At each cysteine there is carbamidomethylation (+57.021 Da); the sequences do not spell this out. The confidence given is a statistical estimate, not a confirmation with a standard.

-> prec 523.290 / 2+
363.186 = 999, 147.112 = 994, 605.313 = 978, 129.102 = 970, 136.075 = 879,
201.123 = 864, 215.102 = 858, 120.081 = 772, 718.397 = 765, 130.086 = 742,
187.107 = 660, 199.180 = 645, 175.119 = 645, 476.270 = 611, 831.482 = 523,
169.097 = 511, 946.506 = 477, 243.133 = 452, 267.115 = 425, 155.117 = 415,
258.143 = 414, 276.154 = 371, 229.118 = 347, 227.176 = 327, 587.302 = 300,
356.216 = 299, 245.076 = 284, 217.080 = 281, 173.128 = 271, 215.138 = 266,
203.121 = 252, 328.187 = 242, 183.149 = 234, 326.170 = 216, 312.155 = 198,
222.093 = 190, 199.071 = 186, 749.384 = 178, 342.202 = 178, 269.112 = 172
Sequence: VDLIELSEK
Assignment confidence: very strong, 99%
Molecular formula: C46H80N10O17; Theoretical neutral mass: 1044.5703 Da; Intensity explained: 72%; Bond coverage: 8 of 8; Organism: Mus musculus; Measured neutral mass: 1044.565 Da; Residues the ladder does not order: none
Assigned peaks: 363.186 (y3); 147.112 (y1); 605.313 (y5); 129.102 (y1-18); 201.123 (int. LS); 215.102 (b2); 718.397 (y6); 130.086 (y1-17); 187.107 (a2); 199.180 (int. LI-28); 476.270 (y4); 831.482 (y7); 946.506 (y8); 243.133 (int. IE); 258.143 (y2-18); 276.154 (y2); 229.118 (int. DL); 227.176 (int. LI); 587.302 (y5-18); 356.216 (int. LIE); 217.080 (int. SE); 173.128 (int. LS-28); 215.138 (int. IE-28); 328.187 (b3); 199.071 (int. SE-18); 342.202 (int. DLI)

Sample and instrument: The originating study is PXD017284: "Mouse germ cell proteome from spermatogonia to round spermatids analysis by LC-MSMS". Species: Mus musculus. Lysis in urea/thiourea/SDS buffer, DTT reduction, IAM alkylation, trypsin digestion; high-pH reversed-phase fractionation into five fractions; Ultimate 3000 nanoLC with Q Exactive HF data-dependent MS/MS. The sample: material: male germ cells; fraction: fraction 1. The digesting enzyme was trypsin. Fragmentation by HCD; spectra measured on Q Exactive HF.